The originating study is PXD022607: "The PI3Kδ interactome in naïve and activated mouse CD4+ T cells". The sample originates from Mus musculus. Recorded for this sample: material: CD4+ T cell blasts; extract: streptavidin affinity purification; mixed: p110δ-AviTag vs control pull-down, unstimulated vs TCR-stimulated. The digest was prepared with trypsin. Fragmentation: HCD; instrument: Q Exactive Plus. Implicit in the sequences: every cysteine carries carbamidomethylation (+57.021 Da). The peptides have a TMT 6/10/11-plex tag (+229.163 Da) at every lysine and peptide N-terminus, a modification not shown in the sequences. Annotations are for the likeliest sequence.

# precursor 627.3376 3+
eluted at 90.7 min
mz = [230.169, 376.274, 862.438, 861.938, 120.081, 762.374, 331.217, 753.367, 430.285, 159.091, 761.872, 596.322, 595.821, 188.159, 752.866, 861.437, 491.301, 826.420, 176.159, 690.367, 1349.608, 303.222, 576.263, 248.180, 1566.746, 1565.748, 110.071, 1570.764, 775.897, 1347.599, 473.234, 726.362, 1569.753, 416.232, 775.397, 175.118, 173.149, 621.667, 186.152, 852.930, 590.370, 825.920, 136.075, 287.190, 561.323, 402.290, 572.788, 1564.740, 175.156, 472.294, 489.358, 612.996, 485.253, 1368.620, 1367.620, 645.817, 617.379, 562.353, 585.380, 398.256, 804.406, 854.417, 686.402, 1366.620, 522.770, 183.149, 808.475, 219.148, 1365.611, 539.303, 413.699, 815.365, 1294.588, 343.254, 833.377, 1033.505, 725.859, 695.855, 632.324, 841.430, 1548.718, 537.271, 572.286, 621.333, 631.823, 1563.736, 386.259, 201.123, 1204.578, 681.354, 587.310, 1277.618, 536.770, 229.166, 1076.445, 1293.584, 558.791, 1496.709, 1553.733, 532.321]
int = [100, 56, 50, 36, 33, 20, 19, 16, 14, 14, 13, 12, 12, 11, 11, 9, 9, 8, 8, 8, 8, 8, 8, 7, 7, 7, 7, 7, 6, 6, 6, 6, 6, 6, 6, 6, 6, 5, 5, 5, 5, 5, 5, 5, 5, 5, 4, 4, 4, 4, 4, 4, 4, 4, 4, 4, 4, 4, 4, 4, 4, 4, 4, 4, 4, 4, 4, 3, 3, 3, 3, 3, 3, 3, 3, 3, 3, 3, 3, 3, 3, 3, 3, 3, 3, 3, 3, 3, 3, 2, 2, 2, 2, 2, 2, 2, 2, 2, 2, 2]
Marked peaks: -
Candidate peptides: no peptide assigned
Measured neutral mass: 1878.991 Da